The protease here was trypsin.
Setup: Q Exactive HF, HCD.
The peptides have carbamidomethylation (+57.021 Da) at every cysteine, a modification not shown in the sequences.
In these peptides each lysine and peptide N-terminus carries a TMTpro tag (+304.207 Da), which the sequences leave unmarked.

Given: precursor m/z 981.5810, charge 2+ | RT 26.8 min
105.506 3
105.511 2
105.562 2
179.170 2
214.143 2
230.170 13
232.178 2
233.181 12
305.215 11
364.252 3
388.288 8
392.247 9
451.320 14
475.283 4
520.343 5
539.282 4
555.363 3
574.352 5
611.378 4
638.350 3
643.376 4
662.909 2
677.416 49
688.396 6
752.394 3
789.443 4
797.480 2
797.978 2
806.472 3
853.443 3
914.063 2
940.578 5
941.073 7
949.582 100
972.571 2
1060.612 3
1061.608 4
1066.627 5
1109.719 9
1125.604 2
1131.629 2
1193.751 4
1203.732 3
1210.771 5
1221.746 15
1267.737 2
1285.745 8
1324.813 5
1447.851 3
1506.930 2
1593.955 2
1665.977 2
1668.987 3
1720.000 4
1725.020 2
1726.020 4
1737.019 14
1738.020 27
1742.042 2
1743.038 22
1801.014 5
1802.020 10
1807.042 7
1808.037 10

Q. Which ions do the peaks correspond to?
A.
y1 +K 451.320
y3 +PE 677.416
y4 +K 1109.719
y4(2+) 555.363
y5 +T 1210.771
y6 +N 1324.813
y6(2+) 662.909
b1 +S 392.247
b2 +M[Oxidation] 539.282
b3 +V 638.350
b4 +N 752.394
b5 +T 853.443
b6 +K 1285.745
b6(2+) 643.376
b2-CH4SO 475.283
b3-CH4SO 574.352
b4-CH4SO 688.396
b5-CH4SO 789.443
b6-CH4SO 1221.746
b6-H2O 1267.737
b8-CH4SO 1447.851
a1 364.252
precursor-CH4SO(2+) 949.582
precursor-H2O(2+) 972.571
tag ion 305.215

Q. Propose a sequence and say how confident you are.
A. SM[Oxidation]VNTKPEK
Certainty: 0.99

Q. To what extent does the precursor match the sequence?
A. That is an error of +1.9 ppm, since the calculated m/z is 981.5791.